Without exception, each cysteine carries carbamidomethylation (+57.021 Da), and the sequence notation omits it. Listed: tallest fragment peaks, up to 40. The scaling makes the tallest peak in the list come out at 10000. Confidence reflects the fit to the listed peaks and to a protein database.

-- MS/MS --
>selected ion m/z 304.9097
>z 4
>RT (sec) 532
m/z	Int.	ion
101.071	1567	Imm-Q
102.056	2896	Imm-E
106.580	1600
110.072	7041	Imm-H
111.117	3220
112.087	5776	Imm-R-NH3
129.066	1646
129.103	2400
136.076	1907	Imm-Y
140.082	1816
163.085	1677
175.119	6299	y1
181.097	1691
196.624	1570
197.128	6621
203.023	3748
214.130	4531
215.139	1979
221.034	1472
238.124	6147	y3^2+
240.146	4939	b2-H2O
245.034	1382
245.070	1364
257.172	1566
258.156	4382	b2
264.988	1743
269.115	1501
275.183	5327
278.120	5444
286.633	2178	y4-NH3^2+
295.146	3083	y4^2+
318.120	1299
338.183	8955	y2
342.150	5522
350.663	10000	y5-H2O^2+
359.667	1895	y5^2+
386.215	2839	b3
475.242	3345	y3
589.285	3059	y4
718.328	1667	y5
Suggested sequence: RTQLENHYR
Assignment confidence: secure
Close rivals: none
Elemental formula: C51H81N19O16
Calculated monoisotopic mass: 1215.6109 Da
Mass error: -1.0 ppm
Share of listed intensity explained: 57%
Bond coverage: 7 of 8
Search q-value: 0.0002
Species: Salmo salar
Precursor neutral mass: 1215.610 Da
Order not fixed by the main ion series: R1-T2

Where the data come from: This one is from Salmo salar. Recorded for this sample: material: blood serum. Enzyme: trypsin. Tandem mass spectra were obtained on Q Exactive by means of HCD fragmentation.